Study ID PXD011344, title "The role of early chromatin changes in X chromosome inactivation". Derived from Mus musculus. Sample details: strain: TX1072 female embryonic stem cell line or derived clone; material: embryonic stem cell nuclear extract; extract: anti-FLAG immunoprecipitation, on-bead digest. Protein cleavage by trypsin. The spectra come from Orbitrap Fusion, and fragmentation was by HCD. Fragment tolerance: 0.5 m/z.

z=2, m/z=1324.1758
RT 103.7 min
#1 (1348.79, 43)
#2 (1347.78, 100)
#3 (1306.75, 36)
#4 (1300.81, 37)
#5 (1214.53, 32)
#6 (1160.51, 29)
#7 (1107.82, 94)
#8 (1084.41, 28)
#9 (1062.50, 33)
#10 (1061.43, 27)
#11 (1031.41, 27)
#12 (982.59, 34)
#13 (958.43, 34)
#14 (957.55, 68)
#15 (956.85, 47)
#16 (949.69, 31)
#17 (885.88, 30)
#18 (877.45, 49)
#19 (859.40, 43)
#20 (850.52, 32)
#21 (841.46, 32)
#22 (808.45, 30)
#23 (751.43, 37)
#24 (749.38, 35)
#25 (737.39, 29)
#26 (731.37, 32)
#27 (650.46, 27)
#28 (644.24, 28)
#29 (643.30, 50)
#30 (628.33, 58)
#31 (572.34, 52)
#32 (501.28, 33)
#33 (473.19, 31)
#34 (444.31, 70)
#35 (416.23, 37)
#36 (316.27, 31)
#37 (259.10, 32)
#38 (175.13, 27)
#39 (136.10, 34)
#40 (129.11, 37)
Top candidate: SGTSTPFAQPSPAAPGMLVVTNFLEK
Confidence in the match: probable
Modifications: none | Molecular formula: C119H187N29O37S | Calculated mass: 2646.3363 Da | Explained intensity: 47% | Cleavages seen: 9 of 25 | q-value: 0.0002 | Observed mass: 2646.337 Da | Residues whose order the peaks leave open: S1-T5, P6-A8, P10-S11, P12-A14, P15-L18, N22-K26
Matched peaks: 650.46 y5; 751.43 y6; 850.52 y7; 949.69 y8; 1347.78 y12; 885.88 y17++; 1107.82 y21++; 749.38 b8; 877.45 b9; 1061.43 b11; 129.11 y1-H2O; 416.23 b5-H2O; 731.37 b8-H2O; 859.40 b9-H2O; 957.55 b10-NH3; 958.43 b10-NH3 13C; 1348.79 y12 13C